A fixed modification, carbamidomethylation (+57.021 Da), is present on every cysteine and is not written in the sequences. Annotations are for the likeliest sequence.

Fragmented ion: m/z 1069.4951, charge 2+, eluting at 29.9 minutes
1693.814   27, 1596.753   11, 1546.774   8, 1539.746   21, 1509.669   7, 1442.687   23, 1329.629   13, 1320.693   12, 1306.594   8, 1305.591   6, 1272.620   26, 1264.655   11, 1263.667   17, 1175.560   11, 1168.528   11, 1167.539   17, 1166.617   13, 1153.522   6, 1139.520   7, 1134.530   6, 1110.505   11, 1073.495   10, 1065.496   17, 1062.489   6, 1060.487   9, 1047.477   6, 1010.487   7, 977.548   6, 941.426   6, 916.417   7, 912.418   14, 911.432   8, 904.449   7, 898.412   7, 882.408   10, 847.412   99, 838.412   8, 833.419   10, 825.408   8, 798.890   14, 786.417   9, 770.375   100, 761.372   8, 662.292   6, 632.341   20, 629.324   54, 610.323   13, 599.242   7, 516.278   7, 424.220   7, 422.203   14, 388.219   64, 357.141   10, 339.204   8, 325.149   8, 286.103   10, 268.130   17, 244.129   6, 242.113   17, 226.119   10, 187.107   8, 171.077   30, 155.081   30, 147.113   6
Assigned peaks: y1 at 147.11, y4 at 388.22, y7 at 629.32, y9 at 833.42, y10 at 904.45, y13 at 1175.56, y14 at 1272.62, y15 at 1329.63, y16 at 1442.69, y17 at 1539.75, y17^2 at 770.38, y18 at 1596.75, y18^2 at 798.89, y19 at 1693.81, y19^2 at 847.41, y20^2 at 911.43, b7 at 599.24, b15 at 1305.59, b17 at 1509.67, y17-18^2 at 761.37, y19-18^2 at 838.41, p-18^2 at 1060.49, internal PG at 155.08, internal P[Oxidation]G at 171.08, internal QP at 226.12, internal PGS at 242.11, internal GPP[Oxidation] at 268.13, internal GPP[Oxidation]G at 325.15, internal PGPP[Oxidation]G at 422.20, b15 13C at 1306.59
Proposed peptide: GSDGQPGPP[Oxidation]GPP[Oxidation]GTAGFPGSP[Oxidation]GAK (70%); else none of these (30%)
Precursor neutral mass: 2136.976 Da

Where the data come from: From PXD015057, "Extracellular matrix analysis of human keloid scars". Sample species: Homo sapiens. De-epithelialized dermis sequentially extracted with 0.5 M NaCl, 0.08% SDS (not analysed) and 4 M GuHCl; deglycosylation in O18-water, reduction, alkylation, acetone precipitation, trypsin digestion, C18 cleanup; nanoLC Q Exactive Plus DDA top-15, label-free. Experimental condition: material: dermis (de-epithelialized skin); extract: 4 M guanidine hydrochloride (integral ECM fraction). Proteolytic enzyme: trypsin.